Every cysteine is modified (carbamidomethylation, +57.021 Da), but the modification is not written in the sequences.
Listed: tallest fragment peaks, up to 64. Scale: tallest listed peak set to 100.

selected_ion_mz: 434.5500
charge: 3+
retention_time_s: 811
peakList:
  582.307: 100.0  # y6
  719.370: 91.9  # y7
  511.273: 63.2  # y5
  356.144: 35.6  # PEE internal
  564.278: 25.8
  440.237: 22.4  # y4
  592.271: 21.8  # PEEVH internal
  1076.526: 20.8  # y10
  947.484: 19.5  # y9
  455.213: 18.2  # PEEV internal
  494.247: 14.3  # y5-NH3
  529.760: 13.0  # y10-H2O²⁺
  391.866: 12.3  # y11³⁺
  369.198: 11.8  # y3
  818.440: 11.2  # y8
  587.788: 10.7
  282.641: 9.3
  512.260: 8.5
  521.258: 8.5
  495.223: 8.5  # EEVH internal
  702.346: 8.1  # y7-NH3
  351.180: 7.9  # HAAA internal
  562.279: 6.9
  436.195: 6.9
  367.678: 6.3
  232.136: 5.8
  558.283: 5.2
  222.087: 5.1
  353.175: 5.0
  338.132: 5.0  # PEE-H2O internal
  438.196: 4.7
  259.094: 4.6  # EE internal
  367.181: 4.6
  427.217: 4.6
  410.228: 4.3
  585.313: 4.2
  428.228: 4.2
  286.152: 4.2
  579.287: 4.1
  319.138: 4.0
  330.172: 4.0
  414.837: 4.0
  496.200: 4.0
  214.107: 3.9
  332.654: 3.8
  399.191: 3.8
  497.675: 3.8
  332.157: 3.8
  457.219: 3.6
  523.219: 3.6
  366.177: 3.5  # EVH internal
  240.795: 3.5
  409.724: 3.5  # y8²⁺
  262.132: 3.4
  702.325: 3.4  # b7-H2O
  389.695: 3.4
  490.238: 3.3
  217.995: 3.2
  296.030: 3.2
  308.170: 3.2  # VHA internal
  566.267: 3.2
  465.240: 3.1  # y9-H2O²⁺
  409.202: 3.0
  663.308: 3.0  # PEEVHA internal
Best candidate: GAPEEVHAAAHGR, probability 99%
Elemental formula: C54H84N20O18; Error: +0.7 ppm; Matched intensity: 71%; Cleavages seen: 9 of 12; Species: Caulobacter vibrioides; Measured neutral mass: 1300.628 Da; Order not shown by the fragments: G1-A2, H11-R13

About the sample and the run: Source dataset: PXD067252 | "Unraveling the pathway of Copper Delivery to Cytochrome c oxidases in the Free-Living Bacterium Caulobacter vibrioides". The sample material stems from Caulobacter vibrioides NA1000. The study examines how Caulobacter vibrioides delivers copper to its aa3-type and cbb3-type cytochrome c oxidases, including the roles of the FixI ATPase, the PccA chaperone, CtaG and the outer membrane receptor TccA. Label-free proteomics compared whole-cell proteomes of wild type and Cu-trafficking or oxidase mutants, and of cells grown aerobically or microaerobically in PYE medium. Sample details: strain: NA1000; material: whole cells. Proteolysis was carried out with trypsin. Spectrometer: timsTOF Pro.